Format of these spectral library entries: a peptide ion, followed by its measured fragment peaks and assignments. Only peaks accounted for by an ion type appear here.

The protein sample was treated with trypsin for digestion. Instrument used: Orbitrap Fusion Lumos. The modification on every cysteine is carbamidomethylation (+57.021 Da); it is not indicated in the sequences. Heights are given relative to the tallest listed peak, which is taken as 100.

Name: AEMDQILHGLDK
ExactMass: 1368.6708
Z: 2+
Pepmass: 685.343
MZ: [101.071,102.055,104.053,110.071,129.102,130.086,147.113,173.092,195.088,201.087,244.092,247.074,262.139,308.171,332.127,357.175,375.131,375.220,421.255,423.197,432.244,447.154,488.218,551.293,569.303,575.212,682.387,795.478,906.506,923.531,938.438,995.459,1021.532,1038.556,1169.596,1223.568,1280.626,1298.637]
relInt: [7,13,26,10,15,14,28,79,7,100,15,11,34,14,8,11,31,9,10,22,78,14,8,15,92,13,87,49,48,32,7,7,8,88,100,8,16,11]
annotation: ["Imm-Q","Imm-E","Imm-M","Imm-H","y1-H2O","y1-NH3","y1","a2","int(HG)","b2","int(DQ)","int(MD)","y2","int(LHG)","b3","int(DQI)","int(MDQ)","y3","int(ILHG)","int(HGLD)","y4","b4","int(MDQI)","y5-H2O","y5","b5","y6","y7","y8-NH3","y8","b8","b9","y9-NH3","y9","y10","b11","y11-H2O","y11"]
Probability correct: 99%

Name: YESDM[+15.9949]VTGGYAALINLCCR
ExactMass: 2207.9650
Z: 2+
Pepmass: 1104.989
MZ: [136.075,175.119,219.115,247.109,263.069,265.117,293.112,318.122,332.092,335.148,350.101,362.138,380.145,449.170,477.161,478.148,495.176,578.212,608.263,642.213,677.272,705.281,722.305,818.364,835.391,948.472,1019.511,1090.545,1253.609,1310.628,1367.652,1451.673,1468.697,1567.772,1568.762]
relInt: [12,8,4,4,9,13,15,5,3,8,21,4,3,4,4,15,29,8,16,6,8,10,52,4,36,35,39,56,20,31,88,3,100,9,14]
annotation: ["Imm-Y","y1","int(M[+15.9949]V-CO)","int(M[+15.9949]V)","int(DM[+15.9949])","a2","b2","y2-NH3","int(SDM[+15.9949]-H2O)","y2","int(SDM[+15.9949])","b3-H2O","b3","int(SDM[+15.9949]V)","b4-H2O","y3-NH3","b4","b5-CH4SO","y4","b5","b6-CH4SO","y5-NH3","y5","y6-NH3","y6","y7","y8","y9","y10","y11","y12","y13-NH3","y13","y14","y14+i"]
Probability correct: 99%

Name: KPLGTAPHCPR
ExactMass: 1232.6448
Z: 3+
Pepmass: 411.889
MZ: [110.071,112.086,175.119,226.155,268.164,272.172,369.176,406.209,432.202,439.210,448.213,448.712,504.753,551.324,569.259,666.310,737.345,838.387,895.417,1008.497]
relInt: [56,3,23,16,9,15,4,4,25,4,7,7,8,5,28,100,18,5,61,20]
annotation: ["Imm-H","Imm-R-NH3","y1","b2","int(PLG)","y2","y6^2","precursor-NH3^3","y3","y8-H2O^2","y8^2","y8^2+i","y9^2","b6-NH3","y4","y5","y6","y7","y8","y9"]
Probability correct: 99%